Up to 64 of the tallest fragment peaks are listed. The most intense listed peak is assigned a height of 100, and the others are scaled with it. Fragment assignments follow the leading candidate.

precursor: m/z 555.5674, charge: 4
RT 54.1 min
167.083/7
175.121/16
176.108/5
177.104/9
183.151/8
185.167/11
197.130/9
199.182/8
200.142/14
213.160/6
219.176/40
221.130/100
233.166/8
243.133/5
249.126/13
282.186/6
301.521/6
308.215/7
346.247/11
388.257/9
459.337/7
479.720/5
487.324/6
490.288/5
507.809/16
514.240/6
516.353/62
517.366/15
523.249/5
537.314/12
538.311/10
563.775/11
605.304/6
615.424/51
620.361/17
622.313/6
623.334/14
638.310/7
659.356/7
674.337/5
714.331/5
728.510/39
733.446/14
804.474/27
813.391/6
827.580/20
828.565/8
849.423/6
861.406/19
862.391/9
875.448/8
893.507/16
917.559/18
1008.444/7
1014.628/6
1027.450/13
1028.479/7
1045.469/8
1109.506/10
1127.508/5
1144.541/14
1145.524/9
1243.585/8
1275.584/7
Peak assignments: y3 at 346.247 | y4 at 459.337 | y5 at 516.353 | y6 at 615.424 | y6^2 at 308.215 | y7 at 728.510 | y8 at 827.580 | b2 at 249.126 | b9 at 1109.506 | b11-18 at 1275.584 | a2 at 221.130
Peptide: TFYGLHQDFPSVVLVGLGK[+14.0157]K [35%]
Precursor neutral mass: 2218.240 Da

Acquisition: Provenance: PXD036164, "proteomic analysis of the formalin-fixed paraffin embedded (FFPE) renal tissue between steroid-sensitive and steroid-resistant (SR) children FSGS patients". The sample material stems from Homo sapiens. Peptides were produced with trypsin as the protease. For these measurements the instrument was Q Exactive HF and fragmentation was done by HCD.